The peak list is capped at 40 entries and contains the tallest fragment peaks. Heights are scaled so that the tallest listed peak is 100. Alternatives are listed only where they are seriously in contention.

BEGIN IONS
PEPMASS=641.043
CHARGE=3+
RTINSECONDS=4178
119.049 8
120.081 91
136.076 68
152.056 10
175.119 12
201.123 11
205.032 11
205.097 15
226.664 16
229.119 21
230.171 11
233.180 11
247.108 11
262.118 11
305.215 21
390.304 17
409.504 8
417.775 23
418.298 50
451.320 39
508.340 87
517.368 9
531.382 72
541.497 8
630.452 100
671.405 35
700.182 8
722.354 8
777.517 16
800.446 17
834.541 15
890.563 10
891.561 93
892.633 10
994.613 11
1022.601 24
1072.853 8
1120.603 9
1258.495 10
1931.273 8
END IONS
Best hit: (tmtpro)-LLVFGGMVEYGK(tmtpro)
Posterior probability: 99%
Theoretical neutral mass: 1920.1040 Da | Explained intensity: 80% | Bond coverage: 11 of 11 | Taxon: Homo sapiens | Residues whose order the peaks leave open: none
Peak annotations:
* 120.081 = imm. F
* 136.076 = imm. Y
* 201.123 = int VE-28
* 205.097 = int FG
* 229.119 = int VE
* 262.118 = int FGG
* 305.215 = intact tag
* 390.304 = a1
* 418.298 = b1
* 451.320 = y1
* 508.340 = y2
* 531.382 = b2
* 630.452 = b3
* 671.405 = y3
* 777.517 = b4
* 800.446 = y4
* 834.541 = b5
* 891.561 = b6
* 994.613 = a7
* 1022.601 = b7

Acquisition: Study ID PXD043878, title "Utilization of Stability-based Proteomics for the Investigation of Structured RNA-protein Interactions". This one is from Homo sapiens. Sample conditions: strain: LNCaP; material: nuclear lysate. Enzymatic digestion was performed using trypsin. Note that the data were acquired on Orbitrap Exploris 480 with HCD fragmentation.